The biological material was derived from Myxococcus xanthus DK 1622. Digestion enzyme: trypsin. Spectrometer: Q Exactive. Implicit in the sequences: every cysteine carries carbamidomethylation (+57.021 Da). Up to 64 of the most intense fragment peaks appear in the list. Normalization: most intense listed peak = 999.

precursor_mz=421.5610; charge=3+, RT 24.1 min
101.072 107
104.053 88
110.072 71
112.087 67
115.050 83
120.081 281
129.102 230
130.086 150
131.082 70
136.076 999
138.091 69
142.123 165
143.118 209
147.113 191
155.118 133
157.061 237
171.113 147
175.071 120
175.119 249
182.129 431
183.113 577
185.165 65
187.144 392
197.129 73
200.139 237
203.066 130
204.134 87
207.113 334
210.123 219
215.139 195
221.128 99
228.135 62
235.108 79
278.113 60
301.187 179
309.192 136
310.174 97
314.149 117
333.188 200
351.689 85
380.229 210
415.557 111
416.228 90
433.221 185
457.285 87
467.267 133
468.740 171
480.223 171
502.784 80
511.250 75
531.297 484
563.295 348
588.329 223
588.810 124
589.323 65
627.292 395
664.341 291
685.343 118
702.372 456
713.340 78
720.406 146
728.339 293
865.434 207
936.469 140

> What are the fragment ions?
{"y1 +K": 147.113, "y2 +G": 204.134, "y3 +P": 301.187, "y4 +R": 457.285, "y5 +M": 588.329, "y6 +N": 702.372, "y6 2+": 351.689, "y7 +Y": 865.434, "y7 2+": 433.221, "y8 +A": 936.469, "y8 2+": 468.740, "b2 +QV": 228.135, "y1-H2O": 129.102, "y1-NH3": 130.086, "y6-NH3": 685.343, "b2-H2O": 210.123, "b3-H2O": 309.192, "b3-NH3": 310.174, "b4-H2O": 380.229, "a1": 101.072, "a2": 200.139, "parent-H2O 3+": 415.557, "imm(M)": 104.053, "imm(R-NH3)": 112.087, "imm(Y)": 136.076}

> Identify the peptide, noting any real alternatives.
1. QVVAYNMRPGK [almost certain]